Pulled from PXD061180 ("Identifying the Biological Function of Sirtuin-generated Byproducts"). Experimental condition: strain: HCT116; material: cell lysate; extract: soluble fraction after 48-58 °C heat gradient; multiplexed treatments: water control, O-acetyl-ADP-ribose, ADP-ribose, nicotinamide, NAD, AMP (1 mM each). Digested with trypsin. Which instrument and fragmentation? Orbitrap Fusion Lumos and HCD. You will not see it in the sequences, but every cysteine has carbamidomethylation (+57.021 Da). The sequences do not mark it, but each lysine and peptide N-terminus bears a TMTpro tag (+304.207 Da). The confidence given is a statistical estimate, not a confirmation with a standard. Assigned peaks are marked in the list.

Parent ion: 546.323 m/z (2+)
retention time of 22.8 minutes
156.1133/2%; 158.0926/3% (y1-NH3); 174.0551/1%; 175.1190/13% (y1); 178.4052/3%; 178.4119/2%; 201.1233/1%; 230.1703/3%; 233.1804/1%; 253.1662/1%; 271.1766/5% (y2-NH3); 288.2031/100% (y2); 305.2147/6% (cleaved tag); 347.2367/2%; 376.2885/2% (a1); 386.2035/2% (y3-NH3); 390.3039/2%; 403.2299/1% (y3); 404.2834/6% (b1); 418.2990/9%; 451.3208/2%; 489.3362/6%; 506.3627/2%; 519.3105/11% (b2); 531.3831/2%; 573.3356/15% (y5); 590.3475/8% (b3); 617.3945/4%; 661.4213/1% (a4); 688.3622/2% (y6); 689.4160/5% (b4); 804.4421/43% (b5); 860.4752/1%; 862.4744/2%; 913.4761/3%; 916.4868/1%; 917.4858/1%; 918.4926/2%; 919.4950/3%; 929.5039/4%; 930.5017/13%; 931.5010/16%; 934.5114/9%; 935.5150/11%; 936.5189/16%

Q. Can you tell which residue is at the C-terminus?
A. Arginine [R].

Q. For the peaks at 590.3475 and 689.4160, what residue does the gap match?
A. The observed gap, 99.0685, agrees with the residue mass of valine (V), 99.0684.

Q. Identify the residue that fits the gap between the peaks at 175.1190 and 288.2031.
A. Taking the difference yields 113.0841, in agreement with leucine or isoleucine (L/I), residue mass 113.0841.

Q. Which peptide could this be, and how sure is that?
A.
1) VDAVDLR: very strong

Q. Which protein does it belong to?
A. Zinc finger FYVE domain-containing protein 16 (ZFYVE16, Q7Z3T8), residues 1373 to 1379.